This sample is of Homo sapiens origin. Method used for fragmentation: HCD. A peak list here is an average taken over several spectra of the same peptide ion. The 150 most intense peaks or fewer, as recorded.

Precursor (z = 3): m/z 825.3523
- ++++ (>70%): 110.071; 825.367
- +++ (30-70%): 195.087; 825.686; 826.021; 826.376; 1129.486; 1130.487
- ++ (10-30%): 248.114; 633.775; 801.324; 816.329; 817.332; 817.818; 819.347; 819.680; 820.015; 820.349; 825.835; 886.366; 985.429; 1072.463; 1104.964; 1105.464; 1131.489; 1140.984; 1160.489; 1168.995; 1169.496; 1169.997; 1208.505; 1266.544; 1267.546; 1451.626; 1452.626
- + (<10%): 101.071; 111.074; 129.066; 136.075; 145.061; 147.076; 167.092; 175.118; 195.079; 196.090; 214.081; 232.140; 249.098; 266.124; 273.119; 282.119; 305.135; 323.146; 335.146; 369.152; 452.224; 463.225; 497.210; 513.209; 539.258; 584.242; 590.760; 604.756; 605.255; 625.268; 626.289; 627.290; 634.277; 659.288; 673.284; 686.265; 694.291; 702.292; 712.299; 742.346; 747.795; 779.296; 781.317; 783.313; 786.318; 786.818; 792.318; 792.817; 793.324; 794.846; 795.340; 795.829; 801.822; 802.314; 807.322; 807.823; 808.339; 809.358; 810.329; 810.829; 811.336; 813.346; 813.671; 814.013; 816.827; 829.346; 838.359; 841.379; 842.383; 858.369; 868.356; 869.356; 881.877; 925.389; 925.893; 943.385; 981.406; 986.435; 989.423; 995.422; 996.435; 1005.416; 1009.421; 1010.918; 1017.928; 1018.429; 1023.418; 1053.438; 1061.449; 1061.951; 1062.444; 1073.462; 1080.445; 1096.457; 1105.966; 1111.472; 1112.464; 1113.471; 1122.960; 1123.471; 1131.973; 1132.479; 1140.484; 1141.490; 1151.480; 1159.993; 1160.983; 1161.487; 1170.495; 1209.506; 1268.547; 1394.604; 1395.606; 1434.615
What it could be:
* HGASSGQSSSHGQHGSGSSQSSGYGR (99%)
Elemental formula: C95H144N38O41
Source protein: Hornerin (HRNR, Q86YZ3)
Species: Homo sapiens
Order taken from the database: G17-S18, S19-Q20, G23-Y24
Fragment annotation:
Imm-H 110.07
y12 1129.49
b2 195.09
y12 iso1 1130.49
y13 1266.54
y25 2+ iso1 1169.50
y25 2+ 1169.00
y11 1072.46
y13 iso1 1267.55
y25 2+ iso2 1170.00
p-H2O 3+ iso1 819.68
y15 1451.63
y10 985.43
y23 2+ iso1 1105.46
y23 2+ 1104.96
p-H2O 3+ iso2 820.02
p-H2O 3+ 819.35
b3-H2O 248.11
y25-NH3 2+ 1160.49
y13 2+ 633.78
b10 886.37
y15 iso1 1452.63
y24 2+ iso1 1140.98
b13 1208.51
y12 iso2 1131.49
p-H2O 3+ iso3 820.35
b3 266.12
y1 175.12
y23 2+ iso2 1105.97
b18-H2O 2+ 808.34
y24 2+ 1140.48
y19 2+ 925.39
y11 iso1 1073.46
y19 2+ iso1 925.89
y6 626.29
y25-NH3 2+ iso1 1160.98
y13 2+ iso1 634.28
y22 2+ 1061.45
b13 iso1 1209.51
b7 625.27
y8 841.38
y22 2+ iso2 1062.44
y21 2+ iso1 1018.43
y21 2+ 1017.93
a2 167.09
y24 2+ iso2 1141.49
y22 2+ iso1 1061.95
y16 2+ 794.85
y25 2+ iso3 1170.50
y12-H2O 1111.47
y10 iso1 986.44
y13 iso2 1268.55
y14 1394.60
y23-NH3 2+ 1096.46
y16 2+ iso2 795.83
Imm-Y 136.08
b10-H2O 868.36
y17 2+ 838.36
y16 2+ iso1 795.34
b11 1023.42
y12-H2O iso1 1112.46
b13 2+ 604.76
HGQ internal 323.15
y25-H2O 2+ 1159.99
Imm-Q 101.07
y4 452.22
y5 539.26
y24-NH3 2+ iso1 1132.48
SGQ internal 273.12
a11 995.42
y20 2+ 989.42
y24-NH3 2+ 1131.97
b14 2+ 673.28
b8 712.30
b12 1080.45
y14 iso1 1395.61
y12-H2O iso2 1113.47
SHG internal 282.12
y6 iso1 627.29
y6-NH3 2+ 305.14
b11-H2O 1005.42
y25-NH3 2+ iso2 1161.49
y21-NH3 2+ 1009.42
b13 2+ iso1 605.26
b6 497.21
b9-H2O 781.32
b4-H2O 335.15
b10-H2O iso1 869.36
y8 iso1 842.38
a10 858.37
y2 232.14
a11 iso1 996.44
y18 2+ 881.88
b8-H2O 694.29
Imm-H iso1 111.07
SG internal 145.06
b2 iso1 196.09
GA internal 129.07
SSHG internal 369.15